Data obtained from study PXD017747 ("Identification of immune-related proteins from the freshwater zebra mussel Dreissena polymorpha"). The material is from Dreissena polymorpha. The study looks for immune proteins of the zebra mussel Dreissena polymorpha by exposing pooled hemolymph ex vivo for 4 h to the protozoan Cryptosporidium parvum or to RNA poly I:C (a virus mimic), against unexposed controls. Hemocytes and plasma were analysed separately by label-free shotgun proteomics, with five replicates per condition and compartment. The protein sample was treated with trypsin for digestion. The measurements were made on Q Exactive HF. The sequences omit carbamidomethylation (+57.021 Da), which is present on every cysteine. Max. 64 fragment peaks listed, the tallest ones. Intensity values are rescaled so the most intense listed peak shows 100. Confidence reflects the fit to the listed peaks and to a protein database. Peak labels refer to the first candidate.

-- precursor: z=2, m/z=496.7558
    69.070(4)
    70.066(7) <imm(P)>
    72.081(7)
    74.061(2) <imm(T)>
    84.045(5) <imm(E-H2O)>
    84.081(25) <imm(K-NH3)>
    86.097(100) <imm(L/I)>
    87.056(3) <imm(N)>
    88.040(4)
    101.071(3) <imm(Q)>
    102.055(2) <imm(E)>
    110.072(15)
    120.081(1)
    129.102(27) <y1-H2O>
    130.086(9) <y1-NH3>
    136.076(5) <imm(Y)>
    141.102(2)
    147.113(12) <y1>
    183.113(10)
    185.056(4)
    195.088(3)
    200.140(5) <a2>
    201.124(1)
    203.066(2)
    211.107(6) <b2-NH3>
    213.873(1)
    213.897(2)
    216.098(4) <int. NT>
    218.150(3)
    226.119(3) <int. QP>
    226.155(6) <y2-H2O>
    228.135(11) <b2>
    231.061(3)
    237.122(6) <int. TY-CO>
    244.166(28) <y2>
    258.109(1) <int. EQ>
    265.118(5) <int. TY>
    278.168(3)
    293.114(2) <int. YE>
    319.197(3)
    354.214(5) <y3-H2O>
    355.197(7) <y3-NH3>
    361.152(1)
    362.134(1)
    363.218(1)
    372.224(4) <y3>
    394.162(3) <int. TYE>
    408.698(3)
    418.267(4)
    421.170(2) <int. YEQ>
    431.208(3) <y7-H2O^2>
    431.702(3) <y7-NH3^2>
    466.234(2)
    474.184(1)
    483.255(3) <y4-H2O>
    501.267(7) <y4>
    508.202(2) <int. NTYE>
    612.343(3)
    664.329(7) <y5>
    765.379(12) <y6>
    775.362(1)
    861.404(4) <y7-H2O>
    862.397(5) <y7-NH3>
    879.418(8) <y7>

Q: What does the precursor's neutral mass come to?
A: First m/z − 1.00728, then × 2: 991.497 Da.

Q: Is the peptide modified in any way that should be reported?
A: The answer is no.

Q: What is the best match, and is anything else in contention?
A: INTYEQPK
Chance of being right: 0.99
Next best: none close

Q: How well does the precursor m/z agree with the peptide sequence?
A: Error in ppm: -0.4 (calculated m/z 496.7560).